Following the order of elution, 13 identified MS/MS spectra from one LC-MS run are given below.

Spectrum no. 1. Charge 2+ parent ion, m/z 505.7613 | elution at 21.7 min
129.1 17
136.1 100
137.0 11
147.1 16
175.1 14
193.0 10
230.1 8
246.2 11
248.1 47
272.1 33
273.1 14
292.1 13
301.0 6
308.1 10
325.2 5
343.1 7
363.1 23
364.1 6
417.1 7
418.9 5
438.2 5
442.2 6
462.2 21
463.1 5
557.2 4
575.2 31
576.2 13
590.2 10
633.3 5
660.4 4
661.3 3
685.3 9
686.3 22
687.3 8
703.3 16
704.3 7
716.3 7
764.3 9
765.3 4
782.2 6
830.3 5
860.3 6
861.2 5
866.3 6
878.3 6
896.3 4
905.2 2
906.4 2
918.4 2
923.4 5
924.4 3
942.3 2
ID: SGYQLVDTK
Assignment confidence: confident
Annotated peaks:
129.1	y1-18
136.1	immonium Y
147.1	y1
230.1	y2-18
248.1	y2
308.1	b3
343.1	y6-18^2+
363.1	y3
364.1	y3 iso1
462.2	y4
463.1	y4 iso1
557.2	y5-18
575.2	y5
576.2	y5 iso1
685.3	y6-18
686.3	y6-17
687.3	y6-17 iso1
703.3	y6
704.3	y6 iso1
866.3	y7
906.4	y8-17
923.4	y8
924.4	y8 iso1

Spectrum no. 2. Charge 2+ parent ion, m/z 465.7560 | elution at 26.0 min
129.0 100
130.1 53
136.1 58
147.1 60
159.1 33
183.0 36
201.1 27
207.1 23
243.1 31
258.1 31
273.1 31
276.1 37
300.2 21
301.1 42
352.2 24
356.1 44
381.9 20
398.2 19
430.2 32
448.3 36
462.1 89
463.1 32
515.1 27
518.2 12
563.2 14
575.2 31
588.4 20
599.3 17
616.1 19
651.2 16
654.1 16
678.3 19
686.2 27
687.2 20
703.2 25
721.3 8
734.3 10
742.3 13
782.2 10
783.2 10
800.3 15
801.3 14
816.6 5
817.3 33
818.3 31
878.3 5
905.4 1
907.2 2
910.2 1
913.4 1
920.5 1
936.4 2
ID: LNQIWEK
Assignment confidence: confident
Annotated peaks:
129.0	y1-18
147.1	y1
159.1	immonium W
276.1	y2
352.2	y5^2+
356.1	b3
462.1	y3
463.1	y3 iso1
575.2	y4
686.2	y5-17
703.2	y5
800.3	y6-17
817.3	y6

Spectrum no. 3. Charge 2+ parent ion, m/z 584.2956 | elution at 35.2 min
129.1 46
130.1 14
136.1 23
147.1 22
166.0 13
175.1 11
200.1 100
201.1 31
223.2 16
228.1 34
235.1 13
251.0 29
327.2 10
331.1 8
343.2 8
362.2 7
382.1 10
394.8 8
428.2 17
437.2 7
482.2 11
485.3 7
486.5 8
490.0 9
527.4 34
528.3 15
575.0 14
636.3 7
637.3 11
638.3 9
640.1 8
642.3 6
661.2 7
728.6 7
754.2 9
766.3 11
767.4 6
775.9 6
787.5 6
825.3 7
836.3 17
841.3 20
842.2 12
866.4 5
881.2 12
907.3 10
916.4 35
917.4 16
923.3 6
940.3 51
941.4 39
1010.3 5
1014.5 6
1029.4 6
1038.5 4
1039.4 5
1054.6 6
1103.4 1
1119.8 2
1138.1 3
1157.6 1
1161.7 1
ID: NIVSNSAGFMK
Assignment confidence: confident
Annotated peaks:
129.1	y1-18
147.1	y1
200.1	a2
228.1	b2
327.2	b3
482.2	y4
527.4	y10^2+
528.3	b5
754.2	y7
841.3	y8
842.2	y8 iso1
940.3	y9
941.4	y9 iso1

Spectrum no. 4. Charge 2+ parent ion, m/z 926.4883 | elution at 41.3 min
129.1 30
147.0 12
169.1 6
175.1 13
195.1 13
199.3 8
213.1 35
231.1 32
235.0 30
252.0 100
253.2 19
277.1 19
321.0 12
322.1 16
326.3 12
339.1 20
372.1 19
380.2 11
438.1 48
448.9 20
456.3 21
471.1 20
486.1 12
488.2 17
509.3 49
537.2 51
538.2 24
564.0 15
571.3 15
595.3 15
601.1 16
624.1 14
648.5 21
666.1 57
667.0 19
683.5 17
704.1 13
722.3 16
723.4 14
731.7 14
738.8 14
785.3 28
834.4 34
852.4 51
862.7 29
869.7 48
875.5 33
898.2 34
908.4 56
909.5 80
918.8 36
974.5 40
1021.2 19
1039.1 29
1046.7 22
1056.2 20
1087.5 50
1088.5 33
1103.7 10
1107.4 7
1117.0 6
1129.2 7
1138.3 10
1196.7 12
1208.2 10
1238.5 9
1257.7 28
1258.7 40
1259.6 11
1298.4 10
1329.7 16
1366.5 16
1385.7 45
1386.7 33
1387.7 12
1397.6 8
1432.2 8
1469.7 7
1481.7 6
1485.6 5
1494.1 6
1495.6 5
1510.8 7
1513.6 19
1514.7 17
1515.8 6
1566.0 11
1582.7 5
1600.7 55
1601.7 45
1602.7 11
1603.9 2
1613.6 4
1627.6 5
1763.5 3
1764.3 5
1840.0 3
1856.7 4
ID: NHSQGAGIIVSNGESILR
Assignment confidence: confident
Annotated peaks:
175.1	y1
235.0	b2-17
252.0	b2
321.0	b3-18
322.1	b3-17
339.1	b3
471.1	y4-17
488.2	y4
595.3	b6
601.1	y11^2+
624.1	a7
869.7	y17^2+
875.5	y8
974.5	y9
1087.5	y10
1088.5	y10 iso1
1257.7	y12
1385.7	y14
1386.7	y14 iso1
1495.6	y15-18
1513.6	y15
1514.7	y15 iso1
1582.7	y16-18
1600.7	y16
1601.7	y16 iso1

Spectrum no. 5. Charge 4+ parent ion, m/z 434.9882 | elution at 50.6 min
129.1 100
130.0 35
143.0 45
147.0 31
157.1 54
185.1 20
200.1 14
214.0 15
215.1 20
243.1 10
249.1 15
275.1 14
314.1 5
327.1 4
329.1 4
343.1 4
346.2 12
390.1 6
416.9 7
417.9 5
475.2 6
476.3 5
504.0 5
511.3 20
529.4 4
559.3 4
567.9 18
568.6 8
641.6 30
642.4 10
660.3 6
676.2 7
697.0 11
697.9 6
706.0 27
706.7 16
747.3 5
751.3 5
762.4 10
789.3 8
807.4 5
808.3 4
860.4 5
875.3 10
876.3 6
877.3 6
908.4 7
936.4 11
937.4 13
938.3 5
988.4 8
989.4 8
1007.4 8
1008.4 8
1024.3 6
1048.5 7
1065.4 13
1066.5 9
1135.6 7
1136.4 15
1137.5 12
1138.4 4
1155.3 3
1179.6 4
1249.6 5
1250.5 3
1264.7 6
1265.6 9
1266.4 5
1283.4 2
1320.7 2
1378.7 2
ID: AAALEFLNRFEEAKK
Assignment confidence: confident
Annotated peaks:
129.1	y1-18
143.0	b2
147.0	y1
214.0	b3
275.1	y2
327.1	b4
329.1	y3-17
346.2	y3
475.2	y4
511.3	y8^2+
567.9	y9^2+
641.6	y10^2+
706.0	y11^2+
751.3	y6
762.4	y12^2+

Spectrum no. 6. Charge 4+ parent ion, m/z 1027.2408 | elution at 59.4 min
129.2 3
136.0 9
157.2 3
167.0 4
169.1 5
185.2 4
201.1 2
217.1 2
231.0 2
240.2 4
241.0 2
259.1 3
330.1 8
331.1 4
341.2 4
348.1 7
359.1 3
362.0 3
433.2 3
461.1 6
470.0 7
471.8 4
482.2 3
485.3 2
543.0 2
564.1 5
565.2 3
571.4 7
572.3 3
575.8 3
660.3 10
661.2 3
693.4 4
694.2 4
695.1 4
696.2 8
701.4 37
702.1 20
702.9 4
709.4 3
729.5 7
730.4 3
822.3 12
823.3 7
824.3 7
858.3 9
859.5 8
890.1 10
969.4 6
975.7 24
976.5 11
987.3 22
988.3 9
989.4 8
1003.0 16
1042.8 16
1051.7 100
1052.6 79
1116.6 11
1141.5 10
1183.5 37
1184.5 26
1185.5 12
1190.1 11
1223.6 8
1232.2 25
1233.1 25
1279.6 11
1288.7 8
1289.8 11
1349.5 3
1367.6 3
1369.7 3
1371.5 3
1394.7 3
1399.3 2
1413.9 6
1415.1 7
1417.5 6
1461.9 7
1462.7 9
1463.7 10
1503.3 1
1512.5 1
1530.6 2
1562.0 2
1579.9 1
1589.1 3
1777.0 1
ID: [Acetyl]-SQTEKIEEPVPSYLCEEPPEGTVKDHPQQQPGMISR
Assignment confidence: probable
Annotated peaks:
136.0	immonium Y
341.2	b3-18
359.1	b3
470.0	b4-18
571.4	y10^2+
660.3	y6
661.2	y6 iso1
701.4	y19^3+
822.3	b14^2+
858.3	b7
890.1	y16^2+
987.3	b8
988.3	b8 iso1
1003.0	y18^2+ or b17^2+
1051.7	y19^2+ or b18^2+
1141.5	y10
1183.5	b10
1184.5	b10 iso1
1232.2	y22^2+
1279.6	y23-18^2+
1288.7	y23^2+
1349.5	b12-18
1367.6	b12
1530.6	b13

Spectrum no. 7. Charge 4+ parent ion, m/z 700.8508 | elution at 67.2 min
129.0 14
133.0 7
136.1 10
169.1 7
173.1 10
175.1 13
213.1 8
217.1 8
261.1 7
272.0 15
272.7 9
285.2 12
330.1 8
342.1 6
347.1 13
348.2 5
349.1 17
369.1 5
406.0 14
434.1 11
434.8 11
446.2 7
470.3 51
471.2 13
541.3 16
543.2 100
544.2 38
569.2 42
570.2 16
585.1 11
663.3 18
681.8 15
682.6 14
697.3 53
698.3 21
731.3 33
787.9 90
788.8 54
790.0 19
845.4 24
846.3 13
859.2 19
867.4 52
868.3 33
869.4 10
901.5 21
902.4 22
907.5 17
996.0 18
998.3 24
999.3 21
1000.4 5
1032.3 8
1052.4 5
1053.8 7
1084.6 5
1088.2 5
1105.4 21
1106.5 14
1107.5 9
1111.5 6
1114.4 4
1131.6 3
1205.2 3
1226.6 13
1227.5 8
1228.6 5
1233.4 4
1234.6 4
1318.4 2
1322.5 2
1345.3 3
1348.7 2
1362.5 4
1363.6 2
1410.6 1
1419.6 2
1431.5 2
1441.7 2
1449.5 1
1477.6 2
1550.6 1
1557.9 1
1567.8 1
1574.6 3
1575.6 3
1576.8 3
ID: RELAVQLGMLDPDEKDMQGMPVTAR
Assignment confidence: confident
Annotated peaks:
129.0	a1
175.1	y1
272.0	y5^2+
285.2	b5^2+
330.1	y3-17
347.1	y3
349.1	b6^2+
406.0	b7^2+
434.1	b8^2+
446.2	y4
470.3	b4
471.2	b4 iso1
541.3	a5
543.2	y5
544.2	y5 iso1
569.2	b5
570.2	b5 iso1
681.8	y12^2+
697.3	b6
698.3	b6 iso1
731.3	y7
787.9	y14^2+
845.4	y15^2+
859.2	y8
867.4	b8
868.3	b8 iso1
902.4	y16^2+
996.0	y18^2+
998.3	b9
1052.4	y19^2+
1105.4	y10
1106.5	y10 iso1
1111.5	b10
1226.6	b11
1233.4	y11
1362.5	y12
1363.6	y12 iso1
1477.6	y13
1574.6	y14
1575.6	y14 iso1

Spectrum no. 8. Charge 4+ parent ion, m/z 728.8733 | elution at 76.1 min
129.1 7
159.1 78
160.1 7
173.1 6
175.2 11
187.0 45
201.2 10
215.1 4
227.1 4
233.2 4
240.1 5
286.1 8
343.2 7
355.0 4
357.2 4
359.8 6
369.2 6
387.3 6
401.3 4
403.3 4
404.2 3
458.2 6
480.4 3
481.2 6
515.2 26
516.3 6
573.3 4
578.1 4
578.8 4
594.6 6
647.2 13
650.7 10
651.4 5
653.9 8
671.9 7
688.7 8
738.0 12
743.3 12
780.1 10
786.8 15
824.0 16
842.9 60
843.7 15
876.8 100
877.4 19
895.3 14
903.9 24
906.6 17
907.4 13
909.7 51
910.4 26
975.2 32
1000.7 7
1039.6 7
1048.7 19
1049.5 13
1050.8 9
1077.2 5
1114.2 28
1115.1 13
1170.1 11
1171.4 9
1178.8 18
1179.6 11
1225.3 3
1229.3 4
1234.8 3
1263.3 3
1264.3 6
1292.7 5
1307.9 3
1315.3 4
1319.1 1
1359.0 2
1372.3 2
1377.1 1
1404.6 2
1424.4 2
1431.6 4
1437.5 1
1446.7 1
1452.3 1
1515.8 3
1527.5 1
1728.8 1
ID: SVVTGIEMFHQNLDRAEAGDNLGALVR
Assignment confidence: confident
Annotated peaks:
159.1	a2
175.2	y1
187.0	b2
286.1	b3
458.2	y4
515.2	y5
516.3	y5 iso1
650.7	y18^3+
743.3	y20^3+
780.1	y21-18^3+
786.8	b14^2+
824.0	y22^3+
876.8	y24^3+
906.6	y17^2+
909.7	y25^3+
975.2	y18^2+
1039.6	y19-18^2+
1048.7	y19^2+
1114.2	y20^2+
1178.8	y21^2+
1229.3	b11

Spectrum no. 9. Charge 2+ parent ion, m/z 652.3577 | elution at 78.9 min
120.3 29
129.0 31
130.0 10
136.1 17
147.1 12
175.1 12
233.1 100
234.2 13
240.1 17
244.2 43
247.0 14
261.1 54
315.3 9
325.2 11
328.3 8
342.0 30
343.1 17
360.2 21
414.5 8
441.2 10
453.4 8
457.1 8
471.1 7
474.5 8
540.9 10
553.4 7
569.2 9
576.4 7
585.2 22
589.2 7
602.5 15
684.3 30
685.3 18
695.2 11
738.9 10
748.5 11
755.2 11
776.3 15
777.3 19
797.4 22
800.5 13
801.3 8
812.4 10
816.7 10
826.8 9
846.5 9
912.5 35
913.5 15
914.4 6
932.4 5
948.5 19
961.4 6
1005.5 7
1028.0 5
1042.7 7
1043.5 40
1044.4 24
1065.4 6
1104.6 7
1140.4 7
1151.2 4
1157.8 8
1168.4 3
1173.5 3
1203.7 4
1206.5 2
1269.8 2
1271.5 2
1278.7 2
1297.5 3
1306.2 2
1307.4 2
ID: FLMDLVNQVPK
Assignment confidence: confident
Annotated peaks:
129.0	y1-18
147.1	y1
233.1	a2
244.2	y2
261.1	b2
325.2	y3-18
343.1	y3
471.1	y4
585.2	y5
684.3	y6
685.3	y6 iso1
797.4	y7
912.5	y8
913.5	y8 iso1
961.4	b8
1043.5	y9
1044.4	y9 iso1
1140.4	b10-17

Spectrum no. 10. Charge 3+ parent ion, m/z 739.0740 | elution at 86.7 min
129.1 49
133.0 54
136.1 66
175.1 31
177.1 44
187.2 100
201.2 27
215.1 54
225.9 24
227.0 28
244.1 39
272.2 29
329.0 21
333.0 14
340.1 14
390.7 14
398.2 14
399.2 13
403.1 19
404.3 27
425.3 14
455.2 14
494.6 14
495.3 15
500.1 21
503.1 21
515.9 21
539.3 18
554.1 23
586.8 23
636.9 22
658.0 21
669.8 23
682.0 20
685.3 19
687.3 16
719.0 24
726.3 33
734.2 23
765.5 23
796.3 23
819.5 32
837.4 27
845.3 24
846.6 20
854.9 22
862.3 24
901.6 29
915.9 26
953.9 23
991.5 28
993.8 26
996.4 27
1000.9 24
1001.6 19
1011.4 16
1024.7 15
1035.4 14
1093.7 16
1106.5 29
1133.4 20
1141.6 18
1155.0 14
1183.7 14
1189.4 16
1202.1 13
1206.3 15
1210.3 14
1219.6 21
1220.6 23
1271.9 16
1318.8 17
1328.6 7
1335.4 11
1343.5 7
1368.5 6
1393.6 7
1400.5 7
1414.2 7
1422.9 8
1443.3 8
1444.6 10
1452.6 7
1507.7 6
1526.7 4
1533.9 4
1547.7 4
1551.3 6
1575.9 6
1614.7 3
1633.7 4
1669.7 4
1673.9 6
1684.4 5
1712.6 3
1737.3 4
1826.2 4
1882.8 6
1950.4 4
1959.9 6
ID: TLGIGTPEKVLDELSLESVSK
Assignment confidence: confident
Annotated peaks:
129.1	y1-18
187.2	a2
215.1	b2
244.1	a3
272.2	b3
333.0	y3
403.1	y4-17
554.1	y10^2+
734.2	b14^2+
837.4	y15^2+
845.3	y8-17
862.3	y8
915.9	y17^2+
991.5	y9
996.4	b10
1000.9	y19^2+
1035.4	b20^2+
1106.5	y10
1219.6	y11
1318.8	y12
1575.9	y14
1882.8	b18

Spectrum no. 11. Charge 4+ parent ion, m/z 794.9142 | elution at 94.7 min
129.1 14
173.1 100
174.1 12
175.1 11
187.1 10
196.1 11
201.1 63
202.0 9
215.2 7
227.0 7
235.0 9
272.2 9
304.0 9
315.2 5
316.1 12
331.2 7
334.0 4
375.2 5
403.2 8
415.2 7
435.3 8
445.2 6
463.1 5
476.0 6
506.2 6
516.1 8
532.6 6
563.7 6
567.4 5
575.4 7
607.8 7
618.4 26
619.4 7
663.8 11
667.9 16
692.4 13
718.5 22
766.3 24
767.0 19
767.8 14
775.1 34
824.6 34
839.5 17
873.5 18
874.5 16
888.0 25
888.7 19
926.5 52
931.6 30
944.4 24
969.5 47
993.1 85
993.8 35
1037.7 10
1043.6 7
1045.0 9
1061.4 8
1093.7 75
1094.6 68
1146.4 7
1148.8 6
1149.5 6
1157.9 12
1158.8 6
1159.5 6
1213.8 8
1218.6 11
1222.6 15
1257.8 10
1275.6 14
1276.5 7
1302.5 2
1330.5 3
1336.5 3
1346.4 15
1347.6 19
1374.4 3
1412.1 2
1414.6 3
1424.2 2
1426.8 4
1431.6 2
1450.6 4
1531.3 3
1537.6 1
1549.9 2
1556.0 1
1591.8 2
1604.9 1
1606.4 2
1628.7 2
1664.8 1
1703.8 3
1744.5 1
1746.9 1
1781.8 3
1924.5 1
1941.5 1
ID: SLAEDFAEQPVKDVVITVPAFFNQAERR
Assignment confidence: confident
Annotated peaks:
173.1	a2
201.1	b2
272.2	b3
331.2	y2
516.1	b5
618.4	y10^2+
667.9	y11^2+
718.5	y12^2+
775.1	y13^2+
824.6	y14^2+
888.0	y23^3+
926.5	y24^3+
931.6	y16^2+
969.5	y25^3+
993.1	y26^3+
1045.0	y18^2+
1093.7	y19^2+
1148.8	y20-18^2+
1157.9	y20^2+
1159.5	a11
1218.6	y10-17
1222.6	y21^2+
1257.8	y22^2+
1414.6	b26-18^2+
1628.7	b15
1746.9	y15

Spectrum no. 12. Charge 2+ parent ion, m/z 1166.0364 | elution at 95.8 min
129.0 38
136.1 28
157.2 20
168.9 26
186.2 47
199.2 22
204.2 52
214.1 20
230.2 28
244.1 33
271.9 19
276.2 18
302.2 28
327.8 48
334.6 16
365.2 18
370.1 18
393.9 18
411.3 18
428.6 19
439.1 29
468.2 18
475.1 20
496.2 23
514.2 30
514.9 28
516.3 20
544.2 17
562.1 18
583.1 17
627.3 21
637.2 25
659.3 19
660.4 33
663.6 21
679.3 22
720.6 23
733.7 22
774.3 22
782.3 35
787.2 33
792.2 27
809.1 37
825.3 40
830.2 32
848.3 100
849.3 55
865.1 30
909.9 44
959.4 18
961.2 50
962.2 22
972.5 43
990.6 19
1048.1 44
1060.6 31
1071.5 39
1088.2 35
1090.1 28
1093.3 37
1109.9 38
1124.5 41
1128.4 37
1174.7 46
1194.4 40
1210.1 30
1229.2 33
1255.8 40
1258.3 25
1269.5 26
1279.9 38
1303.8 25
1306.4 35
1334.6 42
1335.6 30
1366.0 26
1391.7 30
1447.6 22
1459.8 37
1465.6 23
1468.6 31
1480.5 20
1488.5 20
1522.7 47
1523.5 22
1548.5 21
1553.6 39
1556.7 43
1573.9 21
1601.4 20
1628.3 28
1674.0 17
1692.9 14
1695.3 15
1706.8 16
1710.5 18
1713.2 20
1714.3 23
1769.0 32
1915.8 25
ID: QTDADYDPSTLYIPDDFLNK
Assignment confidence: probable
Annotated peaks:
129.0	y1-18
136.1	immonium Y
792.2	b7-17
809.1	b7
848.3	y7
849.3	y7 iso1
1124.5	y9
1465.6	b13-18
1522.7	y13
1523.5	y13 iso1
1915.8	y16

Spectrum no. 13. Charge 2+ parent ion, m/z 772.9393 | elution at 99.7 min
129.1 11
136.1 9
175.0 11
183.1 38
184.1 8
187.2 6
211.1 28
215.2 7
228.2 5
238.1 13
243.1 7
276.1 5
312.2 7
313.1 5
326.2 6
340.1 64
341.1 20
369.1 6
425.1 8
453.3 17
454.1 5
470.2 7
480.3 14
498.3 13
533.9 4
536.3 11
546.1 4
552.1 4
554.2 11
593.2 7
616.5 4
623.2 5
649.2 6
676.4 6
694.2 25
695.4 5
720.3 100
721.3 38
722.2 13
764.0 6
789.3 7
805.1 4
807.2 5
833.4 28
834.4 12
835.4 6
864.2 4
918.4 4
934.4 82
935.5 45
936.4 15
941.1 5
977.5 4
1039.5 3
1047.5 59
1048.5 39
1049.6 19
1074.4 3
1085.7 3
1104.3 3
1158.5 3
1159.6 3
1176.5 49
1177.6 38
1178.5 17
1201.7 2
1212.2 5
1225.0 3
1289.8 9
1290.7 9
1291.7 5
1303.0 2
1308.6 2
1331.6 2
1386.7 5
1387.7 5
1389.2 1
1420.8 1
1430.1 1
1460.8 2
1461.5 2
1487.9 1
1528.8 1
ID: GTPLEITLPFSLTR
Assignment confidence: confident
Annotated peaks:
175.0	y1
228.2	a3
238.1	b3-18
276.1	y2
369.1	b4
470.2	a5
480.3	b5-18
498.3	b5
593.2	b6-18
623.2	y5
694.2	b7-18 or y12^2+
720.3	y6
721.3	y6 iso1
833.4	y7
834.4	y7 iso1
934.4	y8
935.5	y8 iso1
1047.5	y9
1048.5	y9 iso1
1158.5	y10-18
1159.6	y10-17
1176.5	y10
1177.6	y10 iso1
1289.8	y11
1386.7	y12
1387.7	y12 iso1

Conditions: Sample species: Xenopus laevis. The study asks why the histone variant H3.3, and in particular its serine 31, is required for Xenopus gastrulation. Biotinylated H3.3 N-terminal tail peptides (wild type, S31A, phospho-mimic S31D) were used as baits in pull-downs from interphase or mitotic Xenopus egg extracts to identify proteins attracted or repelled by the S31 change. Streptavidin beads carrying biotinylated H3.3 tail peptides incubated with interphase or mitotic egg extracts, washed, on-bead trypsin/LysC digestion, C18 StageTip desalting; RSLCnano nanoLC coupled to an Orbitrap Fusion Tribrid; Sequest HF search (Proteome Discoverer). Experimental condition: material: egg extract; extract: biotinylated H3.3 N-terminal tail peptide pull-down, streptavidin beads. Protease for the digest: trypsin. The spectra were recorded with HCD fragmentation. Fragment tolerance: 0.5 m/z.